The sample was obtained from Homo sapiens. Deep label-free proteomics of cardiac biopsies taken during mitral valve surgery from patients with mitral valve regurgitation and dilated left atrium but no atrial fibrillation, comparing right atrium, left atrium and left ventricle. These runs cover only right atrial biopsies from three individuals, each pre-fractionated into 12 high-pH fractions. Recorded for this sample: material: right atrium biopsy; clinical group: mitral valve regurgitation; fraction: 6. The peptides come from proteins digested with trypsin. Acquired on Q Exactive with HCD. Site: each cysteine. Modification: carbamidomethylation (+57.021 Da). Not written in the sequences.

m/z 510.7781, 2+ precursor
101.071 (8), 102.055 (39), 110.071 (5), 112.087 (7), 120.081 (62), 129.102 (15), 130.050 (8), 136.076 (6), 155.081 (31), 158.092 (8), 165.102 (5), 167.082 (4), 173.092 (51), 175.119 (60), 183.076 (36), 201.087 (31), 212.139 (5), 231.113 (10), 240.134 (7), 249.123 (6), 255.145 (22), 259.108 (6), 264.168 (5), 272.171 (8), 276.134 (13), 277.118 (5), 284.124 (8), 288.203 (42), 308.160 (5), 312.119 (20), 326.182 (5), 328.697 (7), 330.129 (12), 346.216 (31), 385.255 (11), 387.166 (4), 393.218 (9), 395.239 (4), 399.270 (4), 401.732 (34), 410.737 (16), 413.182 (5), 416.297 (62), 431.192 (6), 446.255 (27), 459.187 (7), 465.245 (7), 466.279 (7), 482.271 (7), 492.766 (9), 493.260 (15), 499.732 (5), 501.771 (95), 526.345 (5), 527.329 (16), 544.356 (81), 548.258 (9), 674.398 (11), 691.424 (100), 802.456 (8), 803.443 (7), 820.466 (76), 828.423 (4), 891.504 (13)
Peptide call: EAEFQKLR
Match probability: 99%
Formula: C45H73N13O14
Theoretical neutral mass: 1019.5400 Da
Precursor mass error: +1.6 ppm
Intensity explained: 80%
Bond coverage: 7 of 7
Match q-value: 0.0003
Measured neutral mass: 1019.542 Da
Residues the ladder does not order: none
Peak identities: 691.424 y5, 501.771 precursor-H2O++, 544.356 y4, 820.466 y6, 416.297 y3, 120.081 F immonium, 175.119 y1, 173.092 a2, 288.203 y2, 102.055 a1, 183.076 b2-H2O, 401.732 y6-H2O++, 346.216 y5++, 201.087 b2, 446.255 y7++, 312.119 b3-H2O, 527.329 y4-NH3, 410.737 y6++, 891.504 y7, 276.134 internal FQ, 330.129 b3, 674.398 y5-NH3, 158.092 y1-NH3, 101.071 Q immonium, 802.456 y6-H2O, 803.443 y6-NH3, 112.087 R-NH3 immonium, 459.187 b4-H2O, 249.123 internal EF-CO, 259.108 internal EF-H2O, 277.118 internal EF, 526.345 y4-H2O, 264.168 y4-NH3++, 828.423 b7-H2O, 399.270 y3-NH3